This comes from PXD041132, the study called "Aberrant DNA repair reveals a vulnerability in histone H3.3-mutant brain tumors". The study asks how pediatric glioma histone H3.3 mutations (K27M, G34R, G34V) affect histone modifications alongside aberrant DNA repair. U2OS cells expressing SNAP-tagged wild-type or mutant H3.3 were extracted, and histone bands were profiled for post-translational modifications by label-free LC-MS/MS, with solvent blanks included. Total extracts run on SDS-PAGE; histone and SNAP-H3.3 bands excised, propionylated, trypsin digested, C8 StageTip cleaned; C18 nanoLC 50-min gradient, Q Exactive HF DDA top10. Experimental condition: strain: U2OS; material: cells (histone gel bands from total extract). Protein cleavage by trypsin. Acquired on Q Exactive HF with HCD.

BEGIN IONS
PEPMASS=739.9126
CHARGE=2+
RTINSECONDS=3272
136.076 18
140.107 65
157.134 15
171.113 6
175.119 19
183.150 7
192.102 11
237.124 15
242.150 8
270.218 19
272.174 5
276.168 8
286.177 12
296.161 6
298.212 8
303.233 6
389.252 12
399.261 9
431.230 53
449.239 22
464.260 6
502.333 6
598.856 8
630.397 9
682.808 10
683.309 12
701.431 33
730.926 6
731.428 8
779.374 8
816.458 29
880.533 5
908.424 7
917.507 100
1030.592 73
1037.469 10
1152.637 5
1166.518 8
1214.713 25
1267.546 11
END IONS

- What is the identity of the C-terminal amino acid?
  Arginine, i.e. R.

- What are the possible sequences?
  1. YTK[+56.0262]LTDAQILTR (confidence 0.90)

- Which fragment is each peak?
  136.076 imm Y | 175.119 y1+ | 237.124 a2+ | 242.150 int QI | 270.218 int K[+56.0262]L-CO | 276.168 y2+ | 286.177 int TK[+56.0262] | 298.212 int K[+56.0262]L | 389.252 y3+ | 399.261 int TK[+56.0262]L | 431.230 b3-H2O+ | 449.239 b3+ | 502.333 y4+ | 598.856 y10-H2O++ | 630.397 y5+ | 701.431 y6+ | 816.458 y7+ | 917.507 y8+ | 1030.592 y9+ | 1214.713 y10+

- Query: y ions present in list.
  y1, y2, y3, y4, y5, y6, y7, y8, y9 and y10.

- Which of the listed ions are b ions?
  b3.

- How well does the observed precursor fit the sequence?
  Compared with the calculated m/z (739.9143), the error amounts to -2.3 ppm.

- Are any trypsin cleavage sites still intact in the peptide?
  Count: 0.